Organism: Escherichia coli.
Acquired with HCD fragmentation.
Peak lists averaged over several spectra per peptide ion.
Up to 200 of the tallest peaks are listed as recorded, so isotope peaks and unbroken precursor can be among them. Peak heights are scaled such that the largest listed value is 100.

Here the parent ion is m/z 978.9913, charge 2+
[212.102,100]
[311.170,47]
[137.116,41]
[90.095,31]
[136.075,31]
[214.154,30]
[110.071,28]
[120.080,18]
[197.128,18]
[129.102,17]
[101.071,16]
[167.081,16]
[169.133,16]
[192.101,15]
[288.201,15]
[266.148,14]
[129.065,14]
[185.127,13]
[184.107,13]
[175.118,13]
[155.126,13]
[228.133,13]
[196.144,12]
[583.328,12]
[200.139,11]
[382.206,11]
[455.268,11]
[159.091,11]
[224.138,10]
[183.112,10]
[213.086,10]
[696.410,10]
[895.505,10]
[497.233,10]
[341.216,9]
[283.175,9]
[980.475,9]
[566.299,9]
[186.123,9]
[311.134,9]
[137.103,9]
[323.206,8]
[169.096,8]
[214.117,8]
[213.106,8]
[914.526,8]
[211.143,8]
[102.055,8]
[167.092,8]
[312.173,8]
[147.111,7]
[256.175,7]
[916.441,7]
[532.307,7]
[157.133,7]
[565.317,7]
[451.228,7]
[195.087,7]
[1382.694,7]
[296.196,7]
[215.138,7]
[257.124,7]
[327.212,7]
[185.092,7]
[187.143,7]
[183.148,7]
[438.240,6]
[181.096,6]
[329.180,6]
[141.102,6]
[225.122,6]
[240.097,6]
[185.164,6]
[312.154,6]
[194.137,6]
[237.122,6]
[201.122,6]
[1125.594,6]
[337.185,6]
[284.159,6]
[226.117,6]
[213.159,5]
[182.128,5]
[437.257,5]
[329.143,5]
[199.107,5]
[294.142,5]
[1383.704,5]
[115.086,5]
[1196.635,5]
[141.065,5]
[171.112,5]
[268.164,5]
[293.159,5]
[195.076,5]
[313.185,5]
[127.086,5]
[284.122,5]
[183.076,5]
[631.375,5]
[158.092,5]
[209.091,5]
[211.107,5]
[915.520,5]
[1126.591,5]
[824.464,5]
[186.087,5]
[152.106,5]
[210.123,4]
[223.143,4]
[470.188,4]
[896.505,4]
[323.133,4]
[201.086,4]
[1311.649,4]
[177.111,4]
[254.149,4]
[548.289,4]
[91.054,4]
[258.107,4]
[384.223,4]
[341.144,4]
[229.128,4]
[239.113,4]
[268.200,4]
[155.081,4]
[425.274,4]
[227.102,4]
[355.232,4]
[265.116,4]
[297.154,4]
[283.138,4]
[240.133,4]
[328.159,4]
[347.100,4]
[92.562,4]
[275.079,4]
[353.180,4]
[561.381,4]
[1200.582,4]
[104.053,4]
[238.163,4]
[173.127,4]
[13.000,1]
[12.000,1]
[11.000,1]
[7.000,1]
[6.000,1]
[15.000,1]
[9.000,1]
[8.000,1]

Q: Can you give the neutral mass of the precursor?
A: It comes to 1955.968 Da, via (m/z − 1.00728) × 2.

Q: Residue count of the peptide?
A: A total of 18 residues.

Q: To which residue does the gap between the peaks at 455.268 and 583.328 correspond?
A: The gap comes to 128.060. The residue that fits is glutamine (Q), residue mass 128.059.

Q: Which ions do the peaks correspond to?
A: 155.13 = y_1+; 256.18 = y_2+; 327.21 = y_3+; 455.27 = y_4+; 583.33 = y_5+; 696.41 = y_6+; 824.46 = y_7+; 895.51 = y_8+; 1125.59 = y_10+; 1196.64 = y_11+; 1311.65 = y_12+; 1382.69 = y_13+; 265.12 = b_2+; 137.12 = y_1-H2O+; 238.16 = y_2-H2O+; 437.26 = y_4-H2O+; 438.24 = y_4-NH3+; 565.32 = y_5-H2O+; 566.30 = y_5-NH3+; 237.12 = a_2+; 101.07 = immonium Q; 102.06 = immonium E; 136.08 = immonium Y; 896.51 = y_8+ iso1; 1126.59 = y_10+ iso1; 1383.70 = y_13+ iso1

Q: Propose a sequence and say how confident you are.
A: YTPNVADATEAQIQQATK[Label:13C(6)15N(2)] (confident)